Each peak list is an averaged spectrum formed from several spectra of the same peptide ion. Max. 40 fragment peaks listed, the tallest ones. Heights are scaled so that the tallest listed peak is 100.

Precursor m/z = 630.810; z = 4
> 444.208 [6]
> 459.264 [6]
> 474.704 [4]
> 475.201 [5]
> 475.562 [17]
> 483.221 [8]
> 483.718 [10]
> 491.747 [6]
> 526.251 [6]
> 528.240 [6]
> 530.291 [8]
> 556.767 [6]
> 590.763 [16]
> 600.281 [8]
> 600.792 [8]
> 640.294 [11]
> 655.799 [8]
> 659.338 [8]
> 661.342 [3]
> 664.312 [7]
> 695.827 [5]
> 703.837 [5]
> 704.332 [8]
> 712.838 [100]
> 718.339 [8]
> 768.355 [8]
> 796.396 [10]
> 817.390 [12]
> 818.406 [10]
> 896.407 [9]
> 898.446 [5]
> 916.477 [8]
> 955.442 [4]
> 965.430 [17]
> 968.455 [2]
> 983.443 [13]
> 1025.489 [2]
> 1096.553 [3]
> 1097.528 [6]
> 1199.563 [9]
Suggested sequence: SSTHLNQQSIPQSSQTHEAGNLR
Confidence: 99%
Alternative assignments: n/a
Mods: none | Intensity explained: 76% | Bond coverage: 14 of 22
Matched peaks: 459.26 [y4]; 530.29 [y5]; 659.34 [y6]; 796.40 [y7]; 1025.49 [y9]; 556.77 [y10²⁺]; 1199.56 [y11]; 600.28 [y11²⁺]; 664.31 [y12²⁺]; 712.84 [y13²⁺]; 475.56 [y13³⁺]; 526.25 [b5]; 640.29 [b6]; 768.36 [b7]; 896.41 [b8]; 983.44 [b9]; 655.80 [y12-NH3²⁺]; 703.84 [y13-H2O²⁺]; 704.33 [y13-NH3²⁺]; 965.43 [b9-H2O]; 483.22 [b9-H2O²⁺]; 483.72 [b9-NH3²⁺]; 695.83 [b13-H2O²⁺]; 955.44 [a9]; 528.24 [internal PQSSQ]; 600.79 [y11²⁺ 13C]

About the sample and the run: The sample comes from Zea mays. Fragmentation type: CID.